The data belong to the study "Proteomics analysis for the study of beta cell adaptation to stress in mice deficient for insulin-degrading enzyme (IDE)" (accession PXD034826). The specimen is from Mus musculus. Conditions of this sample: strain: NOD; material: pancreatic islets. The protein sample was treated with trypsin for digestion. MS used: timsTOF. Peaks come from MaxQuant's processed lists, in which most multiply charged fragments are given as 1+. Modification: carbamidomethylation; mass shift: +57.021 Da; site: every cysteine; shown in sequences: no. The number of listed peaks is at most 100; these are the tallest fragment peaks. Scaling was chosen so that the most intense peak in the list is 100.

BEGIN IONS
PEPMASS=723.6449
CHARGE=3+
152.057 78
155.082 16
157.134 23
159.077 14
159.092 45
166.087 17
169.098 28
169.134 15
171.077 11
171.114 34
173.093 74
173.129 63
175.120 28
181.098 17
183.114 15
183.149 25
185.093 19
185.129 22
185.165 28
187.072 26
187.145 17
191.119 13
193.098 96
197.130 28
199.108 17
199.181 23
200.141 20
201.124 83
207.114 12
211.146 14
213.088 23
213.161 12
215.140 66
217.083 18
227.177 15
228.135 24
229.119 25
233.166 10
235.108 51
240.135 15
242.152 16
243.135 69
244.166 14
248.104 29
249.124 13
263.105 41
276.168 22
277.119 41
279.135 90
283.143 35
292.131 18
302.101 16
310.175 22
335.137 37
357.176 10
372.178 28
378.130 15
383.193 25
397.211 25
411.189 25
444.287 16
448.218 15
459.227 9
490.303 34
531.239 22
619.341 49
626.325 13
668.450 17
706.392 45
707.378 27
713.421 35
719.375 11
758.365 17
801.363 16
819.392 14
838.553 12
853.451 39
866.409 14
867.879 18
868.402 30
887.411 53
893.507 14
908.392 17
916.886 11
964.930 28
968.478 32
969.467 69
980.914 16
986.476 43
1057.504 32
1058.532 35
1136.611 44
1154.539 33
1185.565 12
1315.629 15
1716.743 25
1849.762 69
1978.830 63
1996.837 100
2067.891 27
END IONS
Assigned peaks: 310.175 = y2 | 397.211 = y3 | 199.108 = y3^2 | 868.402 = y7 | 969.467 = y8 | 867.879 = y15^2 | 1849.762 = y16 | 1996.837 = y17 | 2067.891 = y18 | 173.093 = b2 | 248.104 = y4-NH3^2 | 801.363 = y14-H2O^2 | 1716.743 = y15-H2O | 916.886 = y16-NH3^2 | 1978.830 = y17-H2O | 155.082 = b2-H2O | 302.101 = internal DDA | 357.176 = internal LNE | 378.130 = internal FDD
Best hit: TAFDDAIAELDTLNEDSYK plus a calcium ion in place of two protons (+37.947 Da), site not determined
Chance of being right: 35%
Lower-ranked matches: another sequence or form, 65%
Neutral mass: 2167.913 Da